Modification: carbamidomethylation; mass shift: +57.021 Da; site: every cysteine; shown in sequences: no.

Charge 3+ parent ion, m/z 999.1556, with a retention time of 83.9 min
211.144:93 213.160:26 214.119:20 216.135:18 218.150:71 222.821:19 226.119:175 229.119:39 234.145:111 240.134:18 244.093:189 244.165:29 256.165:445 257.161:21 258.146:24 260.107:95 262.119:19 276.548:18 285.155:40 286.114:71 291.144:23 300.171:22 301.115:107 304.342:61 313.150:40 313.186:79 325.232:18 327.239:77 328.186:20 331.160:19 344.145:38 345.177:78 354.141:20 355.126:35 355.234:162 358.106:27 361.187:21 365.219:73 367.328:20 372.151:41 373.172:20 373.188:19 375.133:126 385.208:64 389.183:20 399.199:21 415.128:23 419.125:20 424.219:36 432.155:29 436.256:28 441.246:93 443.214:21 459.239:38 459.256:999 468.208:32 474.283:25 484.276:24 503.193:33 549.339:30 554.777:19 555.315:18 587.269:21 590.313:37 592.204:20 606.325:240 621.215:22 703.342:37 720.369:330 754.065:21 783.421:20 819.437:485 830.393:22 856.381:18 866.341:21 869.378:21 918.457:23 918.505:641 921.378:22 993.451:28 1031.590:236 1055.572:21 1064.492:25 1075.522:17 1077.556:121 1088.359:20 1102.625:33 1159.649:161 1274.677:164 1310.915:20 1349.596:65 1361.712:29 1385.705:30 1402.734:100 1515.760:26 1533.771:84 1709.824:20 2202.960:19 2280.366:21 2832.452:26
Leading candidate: GVVVEDSSGYANNGIMQDGAIVVNFPQSK [very strong, 99%]
Molecular formula: C129H203N35O45S | Calculated monoisotopic mass: 2994.4393 Da | Error: +1.9 ppm | Intensity explained: 79% | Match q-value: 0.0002 | Neutral mass: 2994.445 Da | Residues whose order the peaks leave open: G1-V3, D6-G9, N12-G14, P26-Q27, S28-K29
Annotated peaks: 234.145 y2 | 459.256 y4 | 606.325 y5 | 720.369 y6 | 819.437 y7 | 918.505 y8 | 1031.590 y9 | 1102.625 y10 | 1159.649 y11 | 1274.677 y12 | 1402.734 y13 | 1533.771 y14 | 256.165 b3 | 355.234 b4 | 484.276 b5 | 830.393 b9 | 993.451 b10 | 1064.492 b11 | 1349.596 b14 | 216.135 y2-18 | 345.177 y3-17 | 441.246 y4-18 | 703.342 y6-17 | 1385.705 y13-17 | 1515.760 y14-18 | 327.239 a4 | 213.160 IV internal | 214.119 VN internal | 226.119 PQ internal | 229.119 VE internal | 244.093 QD internal | 260.107 MQ internal | 262.119 NF internal | 285.155 NGI internal | 286.114 NNG internal | 301.115 QDG internal | 313.150 PQS internal | 313.186 VVN internal | 328.186 VVE internal | 344.145 VED internal | 361.187 VNF internal | 372.151 QDGA internal | 373.188 IMQ internal | 375.133 MQD internal | 399.199 NNGI internal | 432.155 MQDG internal | 443.214 VVED internal

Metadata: Enzymatic digestion was performed using trypsin. Acquired on Q Exactive.